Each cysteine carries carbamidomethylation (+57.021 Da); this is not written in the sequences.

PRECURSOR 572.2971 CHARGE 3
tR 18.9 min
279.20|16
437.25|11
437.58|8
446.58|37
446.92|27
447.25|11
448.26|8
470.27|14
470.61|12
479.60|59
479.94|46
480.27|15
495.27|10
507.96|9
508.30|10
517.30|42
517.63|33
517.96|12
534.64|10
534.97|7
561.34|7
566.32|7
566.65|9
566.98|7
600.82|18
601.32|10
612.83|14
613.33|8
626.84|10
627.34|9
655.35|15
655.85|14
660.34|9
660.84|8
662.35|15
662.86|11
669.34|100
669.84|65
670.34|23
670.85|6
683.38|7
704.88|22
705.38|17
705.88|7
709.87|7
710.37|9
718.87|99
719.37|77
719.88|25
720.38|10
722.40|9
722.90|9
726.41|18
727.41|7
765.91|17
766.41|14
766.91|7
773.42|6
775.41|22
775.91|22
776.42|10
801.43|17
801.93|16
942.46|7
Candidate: [+42.0106]-AASGKTSKSEPNHVIF - 99%
Precursor mass error: +0.5 ppm | Explained intensity: 41% | Cleavages seen: 9 of 15 | Source protein: S-arrestin (SAG, P10523) | Residues: 2-17 | Precursor neutral mass: 1713.869 Da | Order not fixed by the main ion series: G4-K8, S9-E10, P11-N12
Interpreted peaks:
279.20|16 "y2"
437.25|11 "unknown"
437.58|8 "unknown"
446.58|37 "b13 3+"
446.92|27 "unknown"
447.25|11 "unknown"
448.26|8 "unknown"
470.27|14 "unknown"
470.61|12 "unknown"
479.60|59 "b14 3+"
479.94|46 "unknown"
480.27|15 "unknown"
495.27|10 "b10 2+"
507.96|9 "unknown"
508.30|10 "unknown"
517.30|42 "b15 3+"
517.63|33 "unknown"
517.96|12 "unknown"
534.64|10 "unknown"
534.97|7 "unknown"
561.34|7 "unknown"
566.32|7 "precursor-H2O 3+"
566.65|9 "unknown"
566.98|7 "unknown"
600.82|18 "b12 2+"
601.32|10 "unknown"
612.83|14 "unknown"
613.33|8 "unknown"
626.84|10 "unknown"
627.34|9 "b7-H2O"
655.35|15 "unknown"
655.85|14 "unknown"
660.34|9 "unknown"
660.84|8 "unknown"
662.35|15 "unknown"
662.86|11 "unknown"
669.34|100 "b13 2+"
669.84|65 "unknown"
670.34|23 "unknown"
670.85|6 "unknown"
683.38|7 "unknown"
704.88|22 "unknown"
705.38|17 "unknown"
705.88|7 "unknown"
709.87|7 "b14-H2O 2+"
710.37|9 "unknown"
718.87|99 "b14 2+"
719.37|77 "unknown"
719.88|25 "unknown"
720.38|10 "unknown"
722.40|9 "y13 2+"
722.90|9 "unknown"
726.41|18 "y6"
727.41|7 "y6 13C"
765.91|17 "y14 2+"
766.41|14 "unknown"
766.91|7 "unknown"
773.42|6 "b8"
775.41|22 "b15 2+"
775.91|22 "unknown"
776.42|10 "unknown"
801.43|17 "y15 2+"
801.93|16 "unknown"
942.46|7 "y8"

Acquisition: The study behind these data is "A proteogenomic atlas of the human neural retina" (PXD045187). Source species: Homo sapiens. The sample: material: neural retina; clinical group: healthy (no visual impairment). Proteins were digested with chymotrypsin. The experiment used timsTOF Pro 2 as its mass spectrometer. The fragment scans are low resolution (about ±0.5 m/z).